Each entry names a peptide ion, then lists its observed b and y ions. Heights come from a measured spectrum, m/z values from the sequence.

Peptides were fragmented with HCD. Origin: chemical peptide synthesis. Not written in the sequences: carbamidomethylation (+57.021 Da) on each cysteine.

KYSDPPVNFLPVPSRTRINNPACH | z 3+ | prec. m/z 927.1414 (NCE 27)
156.077:0.070 [y1]
292.166:0.070 [b2]
379.198:0.023 [b3]
494.225:0.535 [b4]
809.915:0.047 [y14(2+)]
997.013:0.023 [y17(2+)]
1095.073:0.093 [y19(2+)]
1143.600:1.000 [y20(2+)]
1201.113:0.023 [y21(2+)]
1244.629:0.093 [y22(2+)]
1326.161:0.047 [y23(2+)]

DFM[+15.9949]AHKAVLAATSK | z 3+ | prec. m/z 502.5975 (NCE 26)
147.113:0.080 [y1]
234.145:0.090 [y2]
263.103:0.170 [b2]
295.679:0.090 [y6(2+)]
335.193:0.120 [y3]
345.213:0.010 [y7(2+)]
373.668:0.060 [b6(2+)]
406.230:0.230 [y4]
409.187:0.230 [b7(2+)]
410.138:0.110 [b3]
444.779:0.150 [y9(2+)]
458.721:0.320 [b8(2+)]
477.267:0.610 [y5]
481.175:0.020 [b4]
513.309:0.200 [y10(2+)]
515.263:0.140 [b9(2+)]
548.827:0.330 [y11(2+)]
550.781:0.050 [b10(2+)]
586.300:0.030 [b11(2+)]
590.351:1.000 [y6]
618.234:0.070 [b5]
622.345:0.730 [y12(2+)]
636.824:0.030 [b12(2+)]
689.419:0.230 [y7]
695.879:0.040 [y13(2+)]
746.329:0.050 [b6]
760.456:0.150 [y8]
817.366:0.090 [b7]
888.551:0.030 [y9]
916.435:0.070 [b8]

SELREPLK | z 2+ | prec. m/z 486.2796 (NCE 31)
147.113:0.740 [y1]
217.082:0.270 [b2]
260.197:0.100 [y2]
308.158:0.210 [b5(2+)]
356.685:0.080 [b6(2+)]
357.250:0.220 [y3]
378.242:0.430 [y6(2+)]
615.310:0.820 [b5]
642.393:0.110 [y5]
712.362:0.220 [b6]
755.477:0.360 [y6]
825.446:1.000 [b7]

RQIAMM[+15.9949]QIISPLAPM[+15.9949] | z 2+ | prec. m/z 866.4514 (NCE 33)
166.053:0.460 [y1]
263.106:1.000 [y2]
334.143:0.100 [y3]
438.215:0.030 [b7(2+)]
494.757:0.020 [b8(2+)]
544.280:0.030 [y5]
594.815:0.020 [b10(2+)]
600.329:0.020 [b5]
631.312:0.020 [y6]
643.341:0.010 [b11(2+)]
747.364:0.010 [b6]
875.423:0.030 [b7]
988.507:0.050 [b8]
1101.591:0.060 [b9]
1188.623:0.100 [b10]
1398.760:0.030 [b12]
1469.797:0.170 [b13]

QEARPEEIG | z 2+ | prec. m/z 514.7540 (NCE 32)
189.123:0.346 [y2]
258.108:0.077 [b2]
329.146:0.019 [b3]
420.696:0.135 [b7(2+)]
477.238:0.038 [b8(2+)]
485.247:0.077 [b4]
544.261:0.077 [y5]
700.362:0.096 [y6]
711.342:0.115 [b6]
771.400:0.615 [y7]
840.385:1.000 [b7]
900.442:0.212 [y8]

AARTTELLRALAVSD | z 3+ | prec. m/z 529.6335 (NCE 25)
134.045:0.130 [y1]
221.077:0.330 [y2]
320.145:0.010 [y3]
598.859:0.070 [b11(2+)]
634.378:0.300 [b12(2+)]
683.912:1.000 [b13(2+)]
727.428:0.330 [b14(2+)]

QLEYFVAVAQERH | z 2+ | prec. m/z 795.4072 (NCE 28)
156.077:0.330 [y1]
242.150:0.290 [b2]
312.178:0.110 [y2]
371.193:0.360 [b3]
441.220:0.080 [y3]
528.783:0.050 [y9(2+)]
534.256:0.100 [b4]
569.279:0.230 [y4]
610.315:0.100 [y10(2+)]
640.316:0.660 [y5]
674.836:0.100 [y11(2+)]
681.324:0.090 [b5]
717.872:0.130 [b12(2+)]
731.378:0.030 [y12(2+)]
739.385:0.450 [y6]
780.393:0.050 [b6]
810.422:1.000 [y7]
851.430:0.080 [b7]
909.490:0.670 [y8]
950.498:0.030 [b8]
1056.558:0.540 [y9]
1219.622:0.380 [y10]
1348.664:0.370 [y11]
1434.738:0.070 [b12]

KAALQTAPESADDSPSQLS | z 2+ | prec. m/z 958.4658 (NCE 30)
106.050:0.040 [y1]
200.139:0.020 [b2]
219.134:0.060 [y2]
271.176:0.060 [b3]
347.193:0.070 [y3]
384.261:0.140 [b4]
434.225:0.020 [y4]
499.269:0.010 [b10(2+)]
512.319:0.160 [b5]
531.277:0.470 [y5]
592.301:0.030 [b12(2+)]
613.367:0.160 [b6]
618.309:0.090 [y6]
649.815:0.040 [b13(2+)]
684.404:1.000 [b7]
693.331:0.130 [b14(2+)]
733.336:0.020 [y7]
741.857:0.040 [b15(2+)]
781.457:0.020 [b8]
785.373:0.050 [b16(2+)]
849.402:0.040 [b17(2+)]
905.945:0.130 [b18(2+)]
910.499:0.140 [b9]
997.531:0.070 [b10]
1006.432:0.010 [y10]
1068.568:0.120 [b11]
1183.595:0.090 [b12]
1232.528:0.150 [y12]
1298.622:0.130 [b13]
1303.565:0.020 [y13]
1385.654:0.260 [b14]

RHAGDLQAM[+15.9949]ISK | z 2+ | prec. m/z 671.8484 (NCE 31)
147.113:0.240 [y1]
234.145:0.830 [y2]
294.167:0.060 [b2]
347.229:0.300 [y3]
365.204:0.060 [b3]
389.701:0.440 [b7(2+)]
422.226:0.020 [b4]
425.220:0.980 [b8(2+)]
494.264:0.090 [y4]
498.738:1.000 [b9(2+)]
537.253:0.570 [b5]
555.280:0.170 [b10(2+)]
565.301:0.120 [y5]
598.796:0.180 [b11(2+)]
650.337:0.150 [b6]
693.360:0.030 [y6]
778.395:0.320 [b7]
806.444:0.160 [y7]
849.433:0.430 [b8]
978.492:0.020 [y9]
996.468:0.400 [b9]
1049.530:0.040 [y10]
1109.552:0.240 [b10]
1186.589:0.110 [y11]
1196.584:0.100 [b11]

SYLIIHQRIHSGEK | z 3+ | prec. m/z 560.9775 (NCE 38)
147.113:0.500 [y1]
251.103:1.000 [b2]
276.155:0.060 [y2]
333.177:0.080 [y3]
364.187:0.250 [b3]
420.209:0.450 [y4]
546.289:0.850 [y9(2+)]
557.268:0.180 [y5]
602.831:0.610 [y10(2+)]
659.373:0.470 [y11(2+)]
670.352:0.080 [y6]
715.915:0.630 [y12(2+)]
954.512:0.330 [y8]
1091.570:0.340 [y9]
1204.655:0.080 [y10]